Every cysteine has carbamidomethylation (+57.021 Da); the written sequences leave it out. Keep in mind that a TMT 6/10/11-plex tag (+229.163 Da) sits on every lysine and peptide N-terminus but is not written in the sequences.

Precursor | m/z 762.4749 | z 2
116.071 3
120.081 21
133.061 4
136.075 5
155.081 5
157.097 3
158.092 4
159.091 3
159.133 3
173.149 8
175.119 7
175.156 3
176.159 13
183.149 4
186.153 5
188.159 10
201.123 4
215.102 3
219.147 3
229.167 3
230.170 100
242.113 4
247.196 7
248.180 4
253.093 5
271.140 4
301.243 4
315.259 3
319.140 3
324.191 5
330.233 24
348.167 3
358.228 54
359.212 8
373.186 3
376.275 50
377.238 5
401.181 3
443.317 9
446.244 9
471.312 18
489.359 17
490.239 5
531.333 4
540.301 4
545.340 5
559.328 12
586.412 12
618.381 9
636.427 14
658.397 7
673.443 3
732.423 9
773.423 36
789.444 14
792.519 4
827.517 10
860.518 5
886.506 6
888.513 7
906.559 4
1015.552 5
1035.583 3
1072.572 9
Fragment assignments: 230.170 (cleaved tag); 358.228 (b1); 376.275 (y1); 330.233 (a1); 120.081 (immonium F); 471.312 (b2); 489.359 (y2); 789.444 (b5); 636.427 (y3); 443.317 (a2); 732.423 (b4); 618.381 (b3); 888.513 (b6); 860.518 (a6); 792.519 (y5); 271.140 (int(NGV)); 906.559 (y6); 319.140 (int(FNG)); 1035.583 (b7); 157.097 (int(GV))
Suggested sequence: QIFNGVFLK (99%)
Modifications: only the fixed ones
Monoisotopic mass: 1522.9277 Da
Bonds covered: 8 of 8
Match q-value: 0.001
Precursor neutral mass: 1522.935 Da
Order taken from the database: none

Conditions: Digestion enzyme: trypsin. MS/MS on Q Exactive, fragmentation by HCD.